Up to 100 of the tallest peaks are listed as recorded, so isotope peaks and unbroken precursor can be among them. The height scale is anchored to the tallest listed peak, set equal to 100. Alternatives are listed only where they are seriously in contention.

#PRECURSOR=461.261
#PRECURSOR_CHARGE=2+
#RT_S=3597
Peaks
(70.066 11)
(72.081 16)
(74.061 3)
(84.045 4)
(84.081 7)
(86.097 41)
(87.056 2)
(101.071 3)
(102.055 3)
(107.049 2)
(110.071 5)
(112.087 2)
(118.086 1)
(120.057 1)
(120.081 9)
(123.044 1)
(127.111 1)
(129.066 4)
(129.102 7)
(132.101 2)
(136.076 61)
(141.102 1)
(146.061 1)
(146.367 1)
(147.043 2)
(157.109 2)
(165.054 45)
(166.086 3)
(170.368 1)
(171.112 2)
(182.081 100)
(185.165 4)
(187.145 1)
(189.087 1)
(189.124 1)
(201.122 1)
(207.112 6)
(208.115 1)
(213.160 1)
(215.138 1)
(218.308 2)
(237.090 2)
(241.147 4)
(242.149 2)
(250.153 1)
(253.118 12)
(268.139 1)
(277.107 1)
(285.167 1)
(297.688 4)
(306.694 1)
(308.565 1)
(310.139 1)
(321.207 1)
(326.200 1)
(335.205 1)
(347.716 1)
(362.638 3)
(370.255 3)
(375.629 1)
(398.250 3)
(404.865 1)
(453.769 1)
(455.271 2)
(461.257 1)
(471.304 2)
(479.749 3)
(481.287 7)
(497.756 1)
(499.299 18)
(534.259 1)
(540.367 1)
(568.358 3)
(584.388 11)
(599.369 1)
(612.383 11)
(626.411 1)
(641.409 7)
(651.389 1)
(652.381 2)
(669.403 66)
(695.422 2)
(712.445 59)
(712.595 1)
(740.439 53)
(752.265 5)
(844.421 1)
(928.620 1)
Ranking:
- RQLTLGAY, 99%
Modified residues: none
Formula: C41H68N12O12
Monoisotopic mass: 920.5080 Da
Intensity explained: 74%
Protein match: YEATS domain-containing protein 4 (YEATS4, O95619)
Residues: 159-166
Organism: Homo sapiens
Precursor neutral mass: 920.507 Da
Order not shown by the fragments: R1-Q2
Labelled peaks:
m/z 182.081: y1
m/z 669.403: b6
m/z 136.076: immonium Y
m/z 712.445: a7
m/z 740.439: b7
m/z 86.097: immonium L/I
m/z 499.299: b4
m/z 253.118: y2
m/z 612.383: b5
m/z 584.388: a5
m/z 641.409: a6
m/z 481.287: b4-18
m/z 129.066: internal GA
m/z 297.688: b5-18(2+)
m/z 84.045: immonium Q-17
m/z 241.147: b4-18(2+)
m/z 74.061: immonium T
m/z 101.071: immonium Q
m/z 398.250: b3
m/z 370.255: a3
m/z 471.304: a4
m/z 652.381: b6-17
m/z 112.087: immonium R-17
m/z 242.149: internal QL
m/z 171.112: internal LG
m/z 310.139: y3
m/z 651.389: b6-18
m/z 461.257: precursor(2+)
m/z 335.205: b6(2+)
m/z 250.153: b4(2+)
m/z 187.145: internal LT-28
m/z 215.138: internal LT
m/z 326.200: b6-18(2+)
m/z 306.694: b5(2+)
m/z 268.139: b2-17
m/z 285.167: b2

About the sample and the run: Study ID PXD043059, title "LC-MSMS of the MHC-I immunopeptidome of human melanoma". The biological source of the sample is Homo sapiens. The sample: extract: MHC class I immunoprecipitated peptides. The analysis was done without digesting the sample with a protease. Spectra were acquired on orbitrap.